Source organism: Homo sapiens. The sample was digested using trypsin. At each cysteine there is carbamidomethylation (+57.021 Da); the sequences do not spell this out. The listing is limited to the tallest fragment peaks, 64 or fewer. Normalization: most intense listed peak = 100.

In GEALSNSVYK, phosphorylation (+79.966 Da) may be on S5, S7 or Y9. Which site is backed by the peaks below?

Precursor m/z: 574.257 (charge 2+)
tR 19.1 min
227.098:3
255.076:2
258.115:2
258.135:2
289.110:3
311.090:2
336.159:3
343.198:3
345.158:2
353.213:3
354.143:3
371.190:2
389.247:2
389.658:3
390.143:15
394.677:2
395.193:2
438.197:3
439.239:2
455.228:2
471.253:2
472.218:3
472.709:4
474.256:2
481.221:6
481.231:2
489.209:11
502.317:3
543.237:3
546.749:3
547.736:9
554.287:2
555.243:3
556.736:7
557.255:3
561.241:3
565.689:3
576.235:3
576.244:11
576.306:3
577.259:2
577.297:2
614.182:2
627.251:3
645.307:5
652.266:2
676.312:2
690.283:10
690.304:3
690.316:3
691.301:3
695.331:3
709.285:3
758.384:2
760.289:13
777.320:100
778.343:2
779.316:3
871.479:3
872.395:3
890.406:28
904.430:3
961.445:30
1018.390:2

Modified at Y9: GEALSNSVY(ph)K. With the modification on Y9 there is a fit to y2 at 390.143 and y3 at 489.209; with it on S7 there is not. The ions y2 at 390.143, y3 at 489.209 and y4 at 576.244 fit Y9 and not S5.

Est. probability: 0.99
Fragment ions: {"777.32": "y6", "961.45": "y8", "890.41": "y7", "390.14": "y2", "760.29": "y6-NH3", "576.24": "y4", "489.21": "y3", "690.28": "y5", "481.22": "y8^2+", "472.71": "y8-NH3^2+", "555.24": "b6-NH3", "472.22": "y8-H2O^2+", "343.20": "a4", "872.40": "y7-H2O", "371.19": "b4"}